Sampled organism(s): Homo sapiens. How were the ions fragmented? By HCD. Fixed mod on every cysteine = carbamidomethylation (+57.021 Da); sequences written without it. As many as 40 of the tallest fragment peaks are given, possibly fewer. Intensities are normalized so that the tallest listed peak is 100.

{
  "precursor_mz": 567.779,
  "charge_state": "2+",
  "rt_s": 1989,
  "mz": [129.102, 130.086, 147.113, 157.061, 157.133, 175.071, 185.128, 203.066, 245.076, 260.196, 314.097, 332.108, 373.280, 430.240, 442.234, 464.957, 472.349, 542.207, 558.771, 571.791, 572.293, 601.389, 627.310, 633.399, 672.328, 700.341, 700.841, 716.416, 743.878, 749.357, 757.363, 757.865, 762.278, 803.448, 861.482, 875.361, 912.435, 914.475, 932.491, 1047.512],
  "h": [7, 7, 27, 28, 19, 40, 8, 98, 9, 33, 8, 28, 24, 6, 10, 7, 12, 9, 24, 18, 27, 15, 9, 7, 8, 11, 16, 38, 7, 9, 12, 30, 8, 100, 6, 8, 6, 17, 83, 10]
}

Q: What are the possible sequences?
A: SDESDEVILK
Match probability: 0.99

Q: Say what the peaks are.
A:
| m/z | ion |
|---|---|
| 129.102 | y1-18 |
| 130.086 | y1-17 |
| 147.113 | y1 |
| 175.071 | a2 |
| 203.066 | b2 |
| 245.076 | internal DE |
| 260.196 | y2 |
| 314.097 | b3-18 |
| 332.108 | b3 |
| 373.280 | y3 |
| 472.349 | y4 |
| 558.771 | precursor-18^2+ |
| 601.389 | y5 |
| 716.416 | y6 |
| 762.278 | b7 |
| 803.448 | y7 |
| 875.361 | b8 |
| 914.475 | y8-18 |
| 932.491 | y8 |
| 1047.512 | y9 |

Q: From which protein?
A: Protein VAC14 homolog (VAC14, Q08AM6), residues 452 to 461.